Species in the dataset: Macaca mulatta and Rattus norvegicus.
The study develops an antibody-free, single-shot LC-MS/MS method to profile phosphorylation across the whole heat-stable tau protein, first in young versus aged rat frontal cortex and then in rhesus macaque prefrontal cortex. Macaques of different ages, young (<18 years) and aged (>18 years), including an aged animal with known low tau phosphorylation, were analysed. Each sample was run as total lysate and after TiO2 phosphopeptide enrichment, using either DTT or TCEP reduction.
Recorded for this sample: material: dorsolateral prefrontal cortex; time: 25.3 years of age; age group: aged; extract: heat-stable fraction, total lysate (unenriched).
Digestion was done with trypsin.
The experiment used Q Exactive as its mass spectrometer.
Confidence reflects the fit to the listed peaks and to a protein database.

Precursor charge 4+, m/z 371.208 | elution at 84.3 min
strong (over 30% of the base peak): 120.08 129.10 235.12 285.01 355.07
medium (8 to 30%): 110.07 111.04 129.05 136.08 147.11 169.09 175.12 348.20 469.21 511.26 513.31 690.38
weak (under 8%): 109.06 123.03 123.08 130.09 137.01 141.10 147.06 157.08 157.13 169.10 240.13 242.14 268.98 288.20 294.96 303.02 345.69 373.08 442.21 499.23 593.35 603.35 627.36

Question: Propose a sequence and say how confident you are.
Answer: PHLYPALSAEQKK - 0.99

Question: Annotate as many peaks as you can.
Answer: {"H immonium": 110.07, "y(1)-H2O": 129.10, "y(1)-NH3": 130.09, "Y immonium": 136.08, "y(1)": 147.11, "b(2)": 235.12, "y(6)++": 345.69, "b(3)": 348.20, "b(4)": 511.26, "y(5)": 603.35, "y(6)": 690.38}

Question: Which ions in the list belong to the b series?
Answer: b2, b3 and b4.

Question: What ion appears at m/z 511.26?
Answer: m/z 511.26 is due to b(4), that is, the first 4 residues (PHLY), charge 1+.

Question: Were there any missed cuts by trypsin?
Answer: 1 missed: after K12.

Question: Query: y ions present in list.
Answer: y1, y5 and y6.